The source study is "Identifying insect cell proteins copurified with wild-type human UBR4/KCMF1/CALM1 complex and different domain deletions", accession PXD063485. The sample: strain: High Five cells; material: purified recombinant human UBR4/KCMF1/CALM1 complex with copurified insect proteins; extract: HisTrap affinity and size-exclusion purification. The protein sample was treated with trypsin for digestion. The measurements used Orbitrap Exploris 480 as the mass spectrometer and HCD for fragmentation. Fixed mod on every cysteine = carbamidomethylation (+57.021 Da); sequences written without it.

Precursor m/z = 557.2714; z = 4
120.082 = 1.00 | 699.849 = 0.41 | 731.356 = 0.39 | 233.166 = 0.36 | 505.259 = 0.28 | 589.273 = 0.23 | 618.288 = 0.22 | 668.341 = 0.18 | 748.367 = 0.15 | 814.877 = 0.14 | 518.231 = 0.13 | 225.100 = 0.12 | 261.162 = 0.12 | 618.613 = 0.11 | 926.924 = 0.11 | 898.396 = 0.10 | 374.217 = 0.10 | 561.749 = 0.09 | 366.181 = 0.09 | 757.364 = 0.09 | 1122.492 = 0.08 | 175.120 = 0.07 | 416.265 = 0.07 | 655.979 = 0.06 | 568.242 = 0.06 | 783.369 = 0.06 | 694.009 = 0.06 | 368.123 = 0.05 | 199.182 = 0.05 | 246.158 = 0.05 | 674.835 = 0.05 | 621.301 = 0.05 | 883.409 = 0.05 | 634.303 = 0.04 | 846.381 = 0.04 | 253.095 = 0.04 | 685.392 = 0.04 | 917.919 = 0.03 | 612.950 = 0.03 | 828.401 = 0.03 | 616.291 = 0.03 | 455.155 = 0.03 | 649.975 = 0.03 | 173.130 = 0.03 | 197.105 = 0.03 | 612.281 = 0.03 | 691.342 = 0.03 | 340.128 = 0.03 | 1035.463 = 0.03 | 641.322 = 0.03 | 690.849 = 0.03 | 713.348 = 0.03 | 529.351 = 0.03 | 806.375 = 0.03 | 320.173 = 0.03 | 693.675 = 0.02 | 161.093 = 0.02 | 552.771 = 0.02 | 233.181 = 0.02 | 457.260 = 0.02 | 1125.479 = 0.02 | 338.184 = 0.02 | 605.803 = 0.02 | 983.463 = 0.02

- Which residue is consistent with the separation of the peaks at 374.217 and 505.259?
  The spacing of 131.042 matches methionine (M), whose residue mass is 131.040.

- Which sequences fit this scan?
  FLLSHDDPERAVDPEMQAR - 99%

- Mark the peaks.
  immonium F at 120.082, y1+ at 175.120, int(SH-CO) at 197.105, int(SH) at 225.100, a2+ at 233.166, y2+ at 246.158, int(HD) at 253.095, b2+ at 261.162, int(LSH-H2O) at 320.173, int(LSH) at 338.184, int(SHD) at 340.128, y6++ at 366.181, int(HDD) at 368.123, y3+ at 374.217, int(SHDD) at 455.155, y4+ at 505.259, precursor-H2O++++ at 552.771, y15+++ at 589.273, b10++ at 605.803, y5-H2O+ at 616.291, b16+++ at 618.288, y5+ at 634.303, b11++ at 641.322, y17+++ at 655.979, int(PERAVD) at 668.341, b12++ at 690.849, y12-NH3++ at 691.342, y18+++ at 693.675, y18+++ isotope at 694.009, y12++ at 699.849, y6-H2O+ at 713.348, y6+ at 731.356, b13++ at 748.367, y13++ at 757.364, y14++ at 814.877, b7+ at 828.401, y7+ at 846.381, y15++ at 883.409, y17++ at 983.463